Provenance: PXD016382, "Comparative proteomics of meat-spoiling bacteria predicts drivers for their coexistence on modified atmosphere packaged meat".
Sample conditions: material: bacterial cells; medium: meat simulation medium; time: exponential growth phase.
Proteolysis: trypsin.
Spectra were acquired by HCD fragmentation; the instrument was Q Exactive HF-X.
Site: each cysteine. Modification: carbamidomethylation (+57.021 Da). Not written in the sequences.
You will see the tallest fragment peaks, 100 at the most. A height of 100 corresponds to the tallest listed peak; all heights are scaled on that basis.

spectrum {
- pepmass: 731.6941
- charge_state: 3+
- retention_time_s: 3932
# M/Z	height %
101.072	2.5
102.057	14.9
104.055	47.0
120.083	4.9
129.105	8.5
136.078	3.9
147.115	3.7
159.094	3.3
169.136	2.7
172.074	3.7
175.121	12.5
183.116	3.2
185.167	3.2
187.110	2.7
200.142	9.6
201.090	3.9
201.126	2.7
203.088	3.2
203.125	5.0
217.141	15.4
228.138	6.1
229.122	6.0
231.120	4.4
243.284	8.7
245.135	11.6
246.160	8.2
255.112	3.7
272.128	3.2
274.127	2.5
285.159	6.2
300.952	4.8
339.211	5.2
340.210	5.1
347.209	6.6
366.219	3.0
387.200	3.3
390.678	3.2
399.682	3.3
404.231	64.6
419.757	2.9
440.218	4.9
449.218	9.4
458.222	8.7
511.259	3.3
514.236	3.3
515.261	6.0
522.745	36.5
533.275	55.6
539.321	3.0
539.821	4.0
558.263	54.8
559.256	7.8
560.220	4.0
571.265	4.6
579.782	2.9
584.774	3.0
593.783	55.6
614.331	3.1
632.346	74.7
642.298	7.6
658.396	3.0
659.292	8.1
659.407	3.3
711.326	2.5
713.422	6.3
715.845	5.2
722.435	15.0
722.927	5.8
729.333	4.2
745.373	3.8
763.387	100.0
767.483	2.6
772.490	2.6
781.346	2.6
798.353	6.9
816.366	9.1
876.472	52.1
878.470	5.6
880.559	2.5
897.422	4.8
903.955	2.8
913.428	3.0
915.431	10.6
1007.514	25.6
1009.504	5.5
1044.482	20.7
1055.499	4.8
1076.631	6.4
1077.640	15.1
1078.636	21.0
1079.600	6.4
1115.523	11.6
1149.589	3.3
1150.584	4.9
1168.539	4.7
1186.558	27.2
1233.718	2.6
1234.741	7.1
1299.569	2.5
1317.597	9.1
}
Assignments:
imm E 102.057
imm M 104.055
y1 175.121
internal SV 187.110
internal LN-CO 200.142
internal EA 201.090
internal DL-CO 201.126
internal AM 203.088
internal MV-CO 203.125
internal ML-CO 217.141
internal LN 228.138
internal DL 229.122
internal MV 231.120
internal ML 245.135
y2 246.160
internal EAA 272.128
internal AAM 274.127
y3 347.209
y4-NH3 387.200
y4 404.231
internal PDLN 440.218
internal PDLNA 511.259
y5-H2O 515.261
y5 533.275
b5 571.265
y6-H2O 614.331
y6 632.346
b6 642.298
b7-H2O 711.326
b7 729.333
y7-H2O 745.373
y7 763.387
b8-H2O 798.353
b8 816.366
y8 876.472
b9-H2O 897.422
b9 915.431
y9 1007.514
b10 1044.482
b11 1115.523
y11 1149.589
b12-H2O 1168.539
b12 1186.558
b13 1317.597
Proposed peptide: MPDLNASSVEAAMLMVEGTAR, probability 0.95
PTMs: none | Chemical formula: C90H153N25O32S3 | Calculated monoisotopic mass: 2192.0276 Da | Precursor error: +15.0 ppm | From protein: Large ribosomal subunit protein uL11 (rplK, A0A1D2L494) | Residues: 113-133 | Neutral mass: 2192.060 Da | Order taken from the database: M1-N5